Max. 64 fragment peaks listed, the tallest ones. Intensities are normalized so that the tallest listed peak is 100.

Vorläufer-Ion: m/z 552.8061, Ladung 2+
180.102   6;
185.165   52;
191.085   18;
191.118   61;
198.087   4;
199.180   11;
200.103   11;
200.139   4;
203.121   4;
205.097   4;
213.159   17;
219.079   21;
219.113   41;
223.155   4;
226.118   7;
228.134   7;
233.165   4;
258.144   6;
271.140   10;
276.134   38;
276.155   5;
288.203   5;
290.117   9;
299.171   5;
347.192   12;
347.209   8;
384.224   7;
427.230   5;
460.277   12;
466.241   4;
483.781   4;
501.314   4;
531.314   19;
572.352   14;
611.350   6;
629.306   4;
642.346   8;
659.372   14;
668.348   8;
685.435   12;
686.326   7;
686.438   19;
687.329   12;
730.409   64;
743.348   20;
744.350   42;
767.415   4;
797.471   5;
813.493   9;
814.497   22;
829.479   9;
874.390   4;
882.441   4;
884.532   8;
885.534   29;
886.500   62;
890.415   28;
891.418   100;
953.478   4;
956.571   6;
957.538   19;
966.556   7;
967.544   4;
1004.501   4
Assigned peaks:
* 191.118 = a2
* 219.113 = b2
* 228.134 = int AGV
* 258.144 = y2-H2O
* 271.140 = int AQA
* 276.134 = b3
* 276.155 = y2
* 299.171 = int VAQ
* 347.192 = y3
* 384.224 = int AQAL
* 460.277 = y4
* 531.314 = y5
* 642.346 = y6-NH3
* 659.372 = y6
* 730.409 = y7
* 829.479 = y8
* 886.500 = y9
* 957.538 = y10
Best match: FAGVAQALAEK (prob. 99%)
Modified residues: none
Molecular formula: C50H81N13O15
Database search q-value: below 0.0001
Protein: Isocitrate dehydrogenase [NADP] (icd, Q8KFH5)
Protein positions: 685-695
Taxon: Chlorobaculum tepidum
Measured neutral mass: 1103.598 Da
Order not fixed by the main ion series: E10-K11
Looks chimeric with: M(ox)AAQIANVLR [z=2] - b2 219.079, y2 288.203, b3 290.117, y4 501.314, y5 572.352, y6 685.435, y7 813.493, y8 884.532

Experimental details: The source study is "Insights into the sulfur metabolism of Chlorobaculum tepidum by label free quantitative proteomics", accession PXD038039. Organism of origin: Chlorobaculum tepidum TLS. Experimental condition: material: whole cell lysate; time: 20 hours post incubation. Protein digestion was performed with trypsin. Fragmented using HCD.